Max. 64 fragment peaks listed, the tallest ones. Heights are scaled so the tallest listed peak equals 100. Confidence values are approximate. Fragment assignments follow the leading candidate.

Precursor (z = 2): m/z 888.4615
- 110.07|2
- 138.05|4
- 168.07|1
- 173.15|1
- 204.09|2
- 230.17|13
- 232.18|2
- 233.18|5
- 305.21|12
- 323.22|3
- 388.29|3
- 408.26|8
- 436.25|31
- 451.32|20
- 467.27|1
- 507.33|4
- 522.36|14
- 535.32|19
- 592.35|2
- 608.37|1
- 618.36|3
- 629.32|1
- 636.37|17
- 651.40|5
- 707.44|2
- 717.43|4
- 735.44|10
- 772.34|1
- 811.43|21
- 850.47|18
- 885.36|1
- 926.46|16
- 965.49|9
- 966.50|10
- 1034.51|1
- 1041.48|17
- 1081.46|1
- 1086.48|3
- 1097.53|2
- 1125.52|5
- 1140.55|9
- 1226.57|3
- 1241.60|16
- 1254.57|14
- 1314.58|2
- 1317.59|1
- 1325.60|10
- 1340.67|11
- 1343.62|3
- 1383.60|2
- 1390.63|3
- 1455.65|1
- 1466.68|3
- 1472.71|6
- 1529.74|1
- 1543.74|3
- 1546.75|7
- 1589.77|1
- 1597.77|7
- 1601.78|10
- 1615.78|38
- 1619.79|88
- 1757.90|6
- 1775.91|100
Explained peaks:
451.32: y1 +K(tmtpro)
522.36: y2 +A
651.40: y3 +E
811.43: y4 +C(cam)
926.46: y5 +D
1041.48: y6 +N(deam)
1140.55: y7 +V
1241.60: y8 +T
1340.67: y9 +V
436.25: b1 +(tmtpro)-M
535.32: b2 +V
636.37: b3 +T
735.44: b4 +V
850.47: b5 +N(deam)
965.49: b6 +D
1125.52: b7 +C(cam)
1254.57: b8 +E
1325.60: b9 +A
618.36: b3-18
717.43: b4-18
408.26: a1
507.33: a2
608.37: a3
707.44: a4
1097.53: a7
1226.57: a8
1775.91: precursor
305.21: intact tag
966.50: b6 13C
Best candidate: (tmtpro)-MVTVN(deam)DC(cam)EAK(tmtpro) 99%
PTMs: a TMTpro tag on the N-terminus, deamidation on N5, carbamidomethylation on C7 and a TMTpro tag on K10
Formula: C62[13C]14H128N14[15N]4O25S2
Calculated mass: 1774.9091 Da
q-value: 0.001
Organism: Rattus norvegicus

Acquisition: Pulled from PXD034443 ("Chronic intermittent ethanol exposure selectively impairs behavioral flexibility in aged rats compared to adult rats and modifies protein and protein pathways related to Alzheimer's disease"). The sample under study is from Rattus norvegicus. Conditions of this sample: material: hippocampus; time: young adult (8 weeks old at start); tmt mix: ethanol gavage and water gavage rats; fraction: 20. Proteins were digested with trypsin. The measurements were made on Q Exactive HF.